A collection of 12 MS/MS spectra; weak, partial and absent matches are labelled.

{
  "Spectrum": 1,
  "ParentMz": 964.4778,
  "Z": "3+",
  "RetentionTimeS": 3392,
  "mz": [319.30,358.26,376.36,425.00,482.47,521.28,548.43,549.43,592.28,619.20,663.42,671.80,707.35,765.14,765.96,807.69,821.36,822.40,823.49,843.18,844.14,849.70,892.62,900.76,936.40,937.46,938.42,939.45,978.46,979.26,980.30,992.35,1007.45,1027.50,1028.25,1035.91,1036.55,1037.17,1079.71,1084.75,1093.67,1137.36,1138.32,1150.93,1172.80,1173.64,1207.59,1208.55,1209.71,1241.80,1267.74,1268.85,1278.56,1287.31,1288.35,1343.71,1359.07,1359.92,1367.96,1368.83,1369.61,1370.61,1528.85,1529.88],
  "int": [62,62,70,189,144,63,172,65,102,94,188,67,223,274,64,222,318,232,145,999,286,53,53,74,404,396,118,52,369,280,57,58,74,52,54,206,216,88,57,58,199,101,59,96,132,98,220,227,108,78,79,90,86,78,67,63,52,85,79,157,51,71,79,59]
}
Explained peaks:
mz,ion
671.80,y11^2
707.35,y12^2 or y20-H2O^3
807.69,y14^2
843.18,y15^2
1036.55,b10-NH3
1093.67,b11-NH3
1207.59,b12
1278.56,b13
1359.07,b26^2
ID: TLPNGRDALDGPAAEAEPEHSFDGLRR 40%

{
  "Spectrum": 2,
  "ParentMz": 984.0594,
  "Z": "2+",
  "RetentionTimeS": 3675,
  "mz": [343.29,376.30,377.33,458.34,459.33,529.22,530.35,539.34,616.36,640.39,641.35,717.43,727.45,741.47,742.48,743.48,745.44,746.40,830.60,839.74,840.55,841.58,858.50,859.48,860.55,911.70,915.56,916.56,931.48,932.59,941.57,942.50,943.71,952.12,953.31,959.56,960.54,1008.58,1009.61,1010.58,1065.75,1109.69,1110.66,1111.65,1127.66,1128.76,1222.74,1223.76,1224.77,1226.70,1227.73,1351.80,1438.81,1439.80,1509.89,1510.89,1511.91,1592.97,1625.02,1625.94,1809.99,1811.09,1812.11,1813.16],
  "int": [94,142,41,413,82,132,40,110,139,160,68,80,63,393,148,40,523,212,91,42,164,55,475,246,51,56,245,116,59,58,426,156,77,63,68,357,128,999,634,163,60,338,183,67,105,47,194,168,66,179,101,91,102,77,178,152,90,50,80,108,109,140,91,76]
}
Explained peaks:
mz,ion
343.29,b1
376.30,y1
377.33,y1 iso1
458.34,b2
459.33,b2 iso1
529.22,b3
530.35,b3 iso1
539.34,y2
616.36,b4
640.39,y3
641.35,y3 iso1
717.43,a5
727.45,b5-H2O
741.47,y4
742.48,y4 iso1
745.44,b5
746.40,b5 iso1
830.60,a6
840.55,y5
841.58,y5 iso1
858.50,b6
859.48,b6 iso1
911.70,y6
931.48,a7
941.57,b7-H2O
942.50,b7-H2O iso1
959.56,b7
960.54,b7 iso1
1008.58,y7
1009.61,y7 iso1
1109.69,y8
1110.66,y8 iso1
1127.66,b9
1128.76,b9 iso1
1222.74,y9
1223.76,y9 iso1
1226.70,b10
1227.73,b10 iso1
1351.80,y10
1438.81,y11
1439.80,y11 iso1
1509.89,y12
1510.89,y12 iso1
1625.02,y13
ID: [TMT6plex]-IDASELTPAVTTYK[TMT6plex] 99%

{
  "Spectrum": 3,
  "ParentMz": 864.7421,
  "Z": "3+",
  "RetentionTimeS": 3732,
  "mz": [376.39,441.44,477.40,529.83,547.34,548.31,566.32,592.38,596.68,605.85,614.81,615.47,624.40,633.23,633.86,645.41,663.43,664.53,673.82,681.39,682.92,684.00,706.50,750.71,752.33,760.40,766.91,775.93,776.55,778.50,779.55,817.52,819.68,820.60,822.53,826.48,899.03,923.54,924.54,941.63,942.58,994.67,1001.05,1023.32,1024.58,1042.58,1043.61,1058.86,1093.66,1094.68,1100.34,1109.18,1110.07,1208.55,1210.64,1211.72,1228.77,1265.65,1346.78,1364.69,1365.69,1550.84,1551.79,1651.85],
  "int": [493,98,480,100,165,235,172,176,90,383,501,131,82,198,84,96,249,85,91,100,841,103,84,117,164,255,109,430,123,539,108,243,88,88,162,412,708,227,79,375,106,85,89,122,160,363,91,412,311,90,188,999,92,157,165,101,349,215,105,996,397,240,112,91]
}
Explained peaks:
mz,ion
605.85,b10^2
778.50,b13^2
822.53,b6
1024.58,b8
1058.86,y18^2
1210.64,b10
1211.72,b10 iso1
ID: [TMT6plex]-TAAGEYDSVSESEDEEMLEIR isolated at M+3 40%

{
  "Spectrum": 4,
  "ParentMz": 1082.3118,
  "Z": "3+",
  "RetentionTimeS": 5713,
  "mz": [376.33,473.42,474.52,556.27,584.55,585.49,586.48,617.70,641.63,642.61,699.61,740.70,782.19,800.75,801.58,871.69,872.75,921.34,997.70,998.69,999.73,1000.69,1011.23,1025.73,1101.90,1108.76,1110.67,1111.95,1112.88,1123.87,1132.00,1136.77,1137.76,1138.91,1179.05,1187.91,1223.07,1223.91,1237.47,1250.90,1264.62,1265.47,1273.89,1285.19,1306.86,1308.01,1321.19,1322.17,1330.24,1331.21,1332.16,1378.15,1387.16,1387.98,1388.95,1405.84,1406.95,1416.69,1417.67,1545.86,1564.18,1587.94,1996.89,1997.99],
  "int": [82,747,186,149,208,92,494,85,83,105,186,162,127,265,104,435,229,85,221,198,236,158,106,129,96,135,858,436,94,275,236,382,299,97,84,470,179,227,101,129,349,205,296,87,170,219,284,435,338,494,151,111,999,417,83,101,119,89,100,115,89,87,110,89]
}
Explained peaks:
mz,ion
376.33,y1
473.42,y2
474.52,y2 iso1
584.55,b4
585.49,b4 iso1
586.48,y3
699.61,y4
740.70,b6
800.75,y5
801.58,y5 iso1
871.69,y6
872.75,y6 iso1
997.70,b8
1000.69,y7
1110.67,b9
1137.76,y8
1138.91,y8 iso1
1187.91,b20^2
1250.90,y9
1273.89,b22^2
1306.86,b11
1330.24,b23^2
1331.21,y22^2
1387.16,b24^2
1405.84,b12
1416.69,y24^2
ID: [TMT6plex]-ALGLGVEQLPVVFEDVVLHQ[Deamidated]ATILPK[TMT6plex] 55%; [TMT6plex]-ALGLGVEQ[Deamidated]LPVVFEDVVLHQATILPK[TMT6plex] 5%; [TMT6plex]-ALGLGVEQLPVVFEDVVLHQATILPK[TMT6plex] isolated at M+1 5%

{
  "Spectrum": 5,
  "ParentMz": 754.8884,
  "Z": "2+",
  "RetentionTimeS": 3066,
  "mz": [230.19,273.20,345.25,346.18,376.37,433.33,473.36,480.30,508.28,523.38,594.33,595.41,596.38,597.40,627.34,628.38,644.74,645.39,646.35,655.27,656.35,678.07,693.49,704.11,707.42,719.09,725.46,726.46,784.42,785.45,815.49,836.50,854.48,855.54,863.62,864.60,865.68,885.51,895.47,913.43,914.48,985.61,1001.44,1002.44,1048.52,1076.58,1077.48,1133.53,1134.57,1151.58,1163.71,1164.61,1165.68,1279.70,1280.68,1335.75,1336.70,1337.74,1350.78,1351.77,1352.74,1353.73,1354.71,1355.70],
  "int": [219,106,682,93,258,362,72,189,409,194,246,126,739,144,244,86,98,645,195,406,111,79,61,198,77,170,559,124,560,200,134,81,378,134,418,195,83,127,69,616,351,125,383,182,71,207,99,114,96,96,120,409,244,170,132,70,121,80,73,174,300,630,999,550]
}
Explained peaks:
mz,ion
345.25,b1
376.37,y1
433.33,y2
480.30,a2
508.28,b2
596.38,y3
597.40,y3 iso1
627.34,a3
655.27,b3
656.35,b3 iso1
707.42,y4-H2O
725.46,y4
726.46,y4 iso1
784.42,b4
785.45,b4 iso1
836.50,y5-H2O
854.48,y5
855.54,y5 iso1
895.47,b5-H2O
913.43,b5
914.48,b5 iso1
1001.44,y6
1002.44,y6 iso1
1048.52,a6
1076.58,b6
1077.48,b6 iso1
1133.53,b7
1134.57,b7 iso1
1164.61,y7
1165.68,y7 iso1
ID: [TMT6plex]-DYFEEYGK[TMT6plex] 85%

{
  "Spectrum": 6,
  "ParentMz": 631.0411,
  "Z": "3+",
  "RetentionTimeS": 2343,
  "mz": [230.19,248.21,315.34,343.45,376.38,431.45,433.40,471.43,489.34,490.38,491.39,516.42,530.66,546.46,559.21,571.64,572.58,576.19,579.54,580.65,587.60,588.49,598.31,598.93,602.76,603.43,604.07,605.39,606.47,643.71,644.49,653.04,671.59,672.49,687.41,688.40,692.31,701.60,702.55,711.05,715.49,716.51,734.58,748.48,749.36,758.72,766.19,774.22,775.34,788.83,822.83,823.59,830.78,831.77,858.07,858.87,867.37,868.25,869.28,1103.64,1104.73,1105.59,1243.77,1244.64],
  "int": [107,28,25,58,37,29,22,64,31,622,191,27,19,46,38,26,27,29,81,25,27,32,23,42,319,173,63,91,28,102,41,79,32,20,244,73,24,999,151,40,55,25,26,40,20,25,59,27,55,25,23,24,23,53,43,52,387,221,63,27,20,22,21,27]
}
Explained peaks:
mz,ion
315.34,a1
343.45,b1
376.38,y1
433.40,y2
471.43,b2
490.38,y3
491.39,y3 iso1
546.46,y6^2
579.54,b6^2
602.76,y7^2
605.39,y4
606.47,y4 iso1
643.71,b7^2
687.41,b4
688.40,b4 iso1
701.60,b8^2
711.05,y9^2
734.58,y5
ID: [TMT6plex]-LQTDIK[TMT6plex]EN[Deamidated]GGK[TMT6plex] 99%

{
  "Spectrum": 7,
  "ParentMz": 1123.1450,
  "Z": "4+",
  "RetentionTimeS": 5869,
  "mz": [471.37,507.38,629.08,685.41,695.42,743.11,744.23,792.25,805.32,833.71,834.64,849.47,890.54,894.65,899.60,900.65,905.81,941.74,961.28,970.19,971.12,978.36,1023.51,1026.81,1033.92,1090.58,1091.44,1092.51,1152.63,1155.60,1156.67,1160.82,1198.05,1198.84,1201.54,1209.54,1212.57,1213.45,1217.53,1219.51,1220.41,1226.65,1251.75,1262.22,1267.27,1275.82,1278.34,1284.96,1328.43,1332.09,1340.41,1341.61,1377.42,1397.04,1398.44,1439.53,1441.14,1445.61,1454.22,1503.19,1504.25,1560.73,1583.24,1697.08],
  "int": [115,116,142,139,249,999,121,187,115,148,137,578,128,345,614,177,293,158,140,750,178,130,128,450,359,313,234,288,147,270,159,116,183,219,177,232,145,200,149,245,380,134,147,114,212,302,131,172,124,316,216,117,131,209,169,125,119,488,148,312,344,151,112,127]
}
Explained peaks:
mz,ion
471.37,b2
507.38,y2
629.08,b7^2
685.41,b8^2
695.42,y4
743.11,b9^2
833.71,y11^2
849.47,b11^2
894.65,y6
899.60,b6
900.65,b6 iso1
905.81,b12^2
941.74,y13^2
1023.51,y7
1026.81,y15^2
1033.92,b14^2
1090.58,b15^2 or y16^2
1152.63,y8
1155.60,y17^2
1212.57,y18^2
1219.51,b17^2
1251.75,y9
1275.82,b18^2
1328.43,b30^3
1340.41,y20^2 or y30^3
1397.04,y21^2
1441.14,b22^2
1503.19,y23^2
1560.73,y24^2
1697.08,b11
ID: [TMT6plex]-IQVLTDK[TMT6plex]IDVLLQQIEELGSEGK[TMT6plex]VEEAQGMMK[TMT6plex] isolated at M+1 50%; [TMT6plex]-IQVLTDK[TMT6plex]IDVLLQQ[Deamidated]IEELGSEGK[TMT6plex]VEEAQGMMK[TMT6plex] 20%; [TMT6plex]-IQVLTDK[TMT6plex]IDVLLQ[Deamidated]QIEELGSEGK[TMT6plex]VEEAQGMMK[TMT6plex] 15%
Deamidation and a 13C precursor both add about 1 Da.

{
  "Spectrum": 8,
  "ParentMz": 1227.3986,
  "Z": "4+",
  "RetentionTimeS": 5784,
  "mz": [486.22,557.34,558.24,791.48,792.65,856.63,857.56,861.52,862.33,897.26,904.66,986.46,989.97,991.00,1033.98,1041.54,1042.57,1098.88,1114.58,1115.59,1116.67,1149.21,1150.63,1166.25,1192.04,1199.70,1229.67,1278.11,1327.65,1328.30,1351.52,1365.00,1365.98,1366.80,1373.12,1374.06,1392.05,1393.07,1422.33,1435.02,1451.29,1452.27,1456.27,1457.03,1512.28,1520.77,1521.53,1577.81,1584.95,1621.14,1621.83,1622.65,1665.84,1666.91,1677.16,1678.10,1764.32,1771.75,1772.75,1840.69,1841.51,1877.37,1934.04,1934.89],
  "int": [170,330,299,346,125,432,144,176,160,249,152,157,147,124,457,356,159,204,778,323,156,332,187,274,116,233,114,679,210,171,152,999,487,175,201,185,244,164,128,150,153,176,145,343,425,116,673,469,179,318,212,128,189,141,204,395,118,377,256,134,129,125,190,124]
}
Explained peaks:
mz,ion
486.22,b2
557.34,b3
791.48,y4
792.65,y4 iso1
856.63,b6
857.56,b6 iso1
861.52,y10^2
897.26,y11^2
904.66,y5
1033.98,y13^2
1041.54,y6
1042.57,y6 iso1
1114.58,b8
1115.59,b8 iso1
1199.70,a9
1278.11,y17^2
1327.65,y18^2
1365.00,y9
1365.98,y9 iso1
1392.05,y19^2
1456.27,y20^2
1520.77,y21^2
1577.81,y22^2
1621.14,y23^2
1665.84,b13
1666.91,b13 iso1
1771.75,b27^2
ID: [TMT6plex]-QQAPSDEELPEVLSIEEEVEETESWAK[TMT6plex]PLIHLWQTK[TMT6plex] isolated at M+1 95%

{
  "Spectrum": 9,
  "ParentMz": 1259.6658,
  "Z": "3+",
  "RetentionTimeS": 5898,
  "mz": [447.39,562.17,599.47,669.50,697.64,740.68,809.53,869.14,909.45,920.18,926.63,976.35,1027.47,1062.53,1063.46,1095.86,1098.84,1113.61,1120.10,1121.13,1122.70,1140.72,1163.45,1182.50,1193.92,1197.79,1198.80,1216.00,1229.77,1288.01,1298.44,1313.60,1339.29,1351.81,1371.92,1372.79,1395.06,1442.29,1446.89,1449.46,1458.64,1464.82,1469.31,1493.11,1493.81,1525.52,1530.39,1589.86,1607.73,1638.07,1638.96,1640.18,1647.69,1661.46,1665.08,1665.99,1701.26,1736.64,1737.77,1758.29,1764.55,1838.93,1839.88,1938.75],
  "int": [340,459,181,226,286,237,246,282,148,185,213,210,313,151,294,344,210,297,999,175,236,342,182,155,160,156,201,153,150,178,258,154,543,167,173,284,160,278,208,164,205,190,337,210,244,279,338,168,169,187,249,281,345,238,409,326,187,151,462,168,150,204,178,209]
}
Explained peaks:
mz,ion
447.39,y2
599.47,y4-H2O
976.35,y16^2
1027.47,y17^2
1122.70,b8
1140.72,y19^2
1351.81,a10
1371.92,b22^2
1493.11,y25^2
1589.86,y13
1607.73,b12 or b27^2
ID: [TMT6plex]-LLAYVEGFQEDLNTTFNQLTQSASEQGLAK[TMT6plex] isolated at M+3 30%; [TMT6plex]-LLAYVEGFQEDLNTTFN[Deamidated]QLTQSASEQGLAK[TMT6plex] isolated at M+2 5%
Deamidation and a 13C precursor both add about 1 Da.

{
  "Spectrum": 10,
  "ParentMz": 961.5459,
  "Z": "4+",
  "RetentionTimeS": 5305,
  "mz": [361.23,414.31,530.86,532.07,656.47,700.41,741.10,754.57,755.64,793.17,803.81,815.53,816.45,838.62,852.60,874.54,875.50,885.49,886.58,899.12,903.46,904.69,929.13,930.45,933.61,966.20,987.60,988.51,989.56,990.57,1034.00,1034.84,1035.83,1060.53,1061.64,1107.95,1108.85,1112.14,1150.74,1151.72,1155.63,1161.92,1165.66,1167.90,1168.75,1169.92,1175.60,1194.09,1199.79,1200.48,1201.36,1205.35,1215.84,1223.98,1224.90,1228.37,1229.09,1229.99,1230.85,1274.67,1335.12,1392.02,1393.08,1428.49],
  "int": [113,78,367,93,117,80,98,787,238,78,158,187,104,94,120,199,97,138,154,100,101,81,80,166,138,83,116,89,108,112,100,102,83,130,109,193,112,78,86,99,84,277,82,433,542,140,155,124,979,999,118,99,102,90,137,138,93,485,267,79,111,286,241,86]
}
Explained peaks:
mz,ion
361.23,y3
414.31,b2
530.86,y8^2
656.47,b4
754.57,b9^2
852.60,b11^2
874.54,b6
875.50,b6 iso1
987.60,b7
988.51,b7 iso1
989.56,y7
990.57,y22^3
1034.00,b14^2
1060.53,y8
1061.64,y8 iso1
1107.95,b15^2
1150.74,b8
1175.60,y9
1199.79,b26^3
1228.37,b17^2
1274.67,y10
1392.02,b20^2
1428.49,y21^2
ID: [TMT6plex]-LANQFAIYK[TMT6plex]PVTDFFLQLVDAGK[TMT6plex]VDDAR isolated at M+1 95%

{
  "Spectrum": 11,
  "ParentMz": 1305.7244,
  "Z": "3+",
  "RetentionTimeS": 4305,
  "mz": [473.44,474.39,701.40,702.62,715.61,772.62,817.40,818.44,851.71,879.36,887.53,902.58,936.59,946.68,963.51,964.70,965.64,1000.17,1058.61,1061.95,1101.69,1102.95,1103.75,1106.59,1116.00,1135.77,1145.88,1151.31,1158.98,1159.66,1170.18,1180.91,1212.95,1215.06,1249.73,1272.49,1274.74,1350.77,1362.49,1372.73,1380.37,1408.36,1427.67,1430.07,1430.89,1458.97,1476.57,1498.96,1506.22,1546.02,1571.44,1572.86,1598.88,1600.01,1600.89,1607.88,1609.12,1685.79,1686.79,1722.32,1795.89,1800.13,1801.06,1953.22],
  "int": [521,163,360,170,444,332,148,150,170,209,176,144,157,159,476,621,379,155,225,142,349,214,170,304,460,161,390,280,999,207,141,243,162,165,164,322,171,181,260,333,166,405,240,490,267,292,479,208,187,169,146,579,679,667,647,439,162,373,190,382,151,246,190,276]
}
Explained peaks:
mz,ion
473.44,y2
474.39,y2 iso1
701.40,y4
715.61,b9^2
772.62,y5
851.71,b3
946.68,b4-H2O
964.70,b4
965.64,b4 iso1
1058.61,b16^2
1061.95,b5
1101.69,y8
1158.98,b18^2 or b6
1372.73,y11
1427.67,y26^2
1430.07,b9
1430.89,b9 iso1
1598.88,y13
1600.01,y13 iso1
1685.79,y14
1686.79,y14 iso1
ID: [TMT6plex]-K[TMT6plex]YTLPPGVDPTQVSSSLSPEGTLTVEAPMPK[TMT6plex] isolated at M+1 65%; [TMT6plex]-K[TMT6plex]YTLPPGVDPTQ[Deamidated]VSSSLSPEGTLTVEAPMPK[TMT6plex] 15%
Deamidation and a 13C precursor both add about 1 Da.

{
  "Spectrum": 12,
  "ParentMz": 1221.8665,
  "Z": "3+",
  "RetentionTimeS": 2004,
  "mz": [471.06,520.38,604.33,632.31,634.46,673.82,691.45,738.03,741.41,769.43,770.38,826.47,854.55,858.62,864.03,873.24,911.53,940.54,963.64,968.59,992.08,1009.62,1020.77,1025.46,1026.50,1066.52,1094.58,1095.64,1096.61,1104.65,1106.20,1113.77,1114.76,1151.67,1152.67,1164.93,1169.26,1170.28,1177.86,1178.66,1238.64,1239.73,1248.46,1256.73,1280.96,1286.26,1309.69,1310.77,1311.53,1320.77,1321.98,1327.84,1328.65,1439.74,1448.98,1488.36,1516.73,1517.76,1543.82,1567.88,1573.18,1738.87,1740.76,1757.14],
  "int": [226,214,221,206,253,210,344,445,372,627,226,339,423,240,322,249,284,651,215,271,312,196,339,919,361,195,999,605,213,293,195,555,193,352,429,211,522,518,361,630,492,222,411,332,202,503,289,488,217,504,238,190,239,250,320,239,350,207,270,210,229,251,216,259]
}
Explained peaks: none made
ID: none found

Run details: This one is from Homo sapiens. Sample details: extract: KDM4C chromatin immunoprecipitation (RIME). The proteins were cleaved with trypsin. How were the spectra acquired? On LTQ Orbitrap Velos, using CID. Expect fragment mass errors of up to 0.5 m/z.